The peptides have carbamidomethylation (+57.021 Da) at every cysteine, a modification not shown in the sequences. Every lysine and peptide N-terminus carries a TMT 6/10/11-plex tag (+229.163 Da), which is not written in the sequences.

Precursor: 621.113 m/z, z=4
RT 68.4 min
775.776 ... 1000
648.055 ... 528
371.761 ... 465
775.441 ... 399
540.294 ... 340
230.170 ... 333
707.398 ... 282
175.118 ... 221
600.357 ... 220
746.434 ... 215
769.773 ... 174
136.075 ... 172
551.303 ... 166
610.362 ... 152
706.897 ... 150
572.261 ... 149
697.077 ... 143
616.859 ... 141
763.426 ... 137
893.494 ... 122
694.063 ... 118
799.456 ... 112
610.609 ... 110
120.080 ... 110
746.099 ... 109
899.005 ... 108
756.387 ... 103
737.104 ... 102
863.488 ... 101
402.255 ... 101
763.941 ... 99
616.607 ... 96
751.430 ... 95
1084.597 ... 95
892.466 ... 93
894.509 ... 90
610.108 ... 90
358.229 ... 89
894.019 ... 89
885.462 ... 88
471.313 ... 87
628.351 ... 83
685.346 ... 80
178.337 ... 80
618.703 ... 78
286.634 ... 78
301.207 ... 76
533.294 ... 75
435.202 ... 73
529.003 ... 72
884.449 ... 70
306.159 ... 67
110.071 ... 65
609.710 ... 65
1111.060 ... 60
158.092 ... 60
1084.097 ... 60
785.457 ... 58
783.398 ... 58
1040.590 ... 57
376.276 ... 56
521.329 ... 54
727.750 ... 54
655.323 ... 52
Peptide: ATPEEKLKLEDFFAR
Estimated probability: 99%
Modifications: only the fixed ones | Monoisotopic mass: 2480.4247 Da | Explained intensity: 39% | Cleavages seen: 9 of 14 | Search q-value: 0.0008 | From protein: Glucose-6-phosphate 1-dehydrogenase (G6PD, P11413) | Taxon: Homo sapiens | Neutral mass: 2480.423 Da | Stretches of unproven order: P3-E4, E5-K8, L9-E10
Identified fragments: 648.06 b11+++ | 540.29 y4 | 230.17 intact tag | 175.12 y1 | 600.36 a4 | 746.43 b13+++ 13C | 769.77 b14+++ | 697.08 b12+++ | 616.86 prec-NH3++++ | 694.06 y13+++ | 120.08 imm(F) | 746.10 b13+++ | 402.26 b2 | 616.61 prec-H2O++++ | 471.31 a3 | 628.35 b4 | 618.70 y11+++ | 301.21 b1 | 529.00 b8+++ | 609.71 b10+++ | 158.09 y1-NH3 | 1040.59 y13++ | 727.75 y14+++ | 655.32 y5

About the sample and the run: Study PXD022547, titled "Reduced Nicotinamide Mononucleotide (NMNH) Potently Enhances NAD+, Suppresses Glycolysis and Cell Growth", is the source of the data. organism=Homo sapiens. Recorded for this sample: material: cultured cells. Protease for the digest: trypsin. Fragmentation by HCD; spectra measured on Orbitrap Fusion Lumos.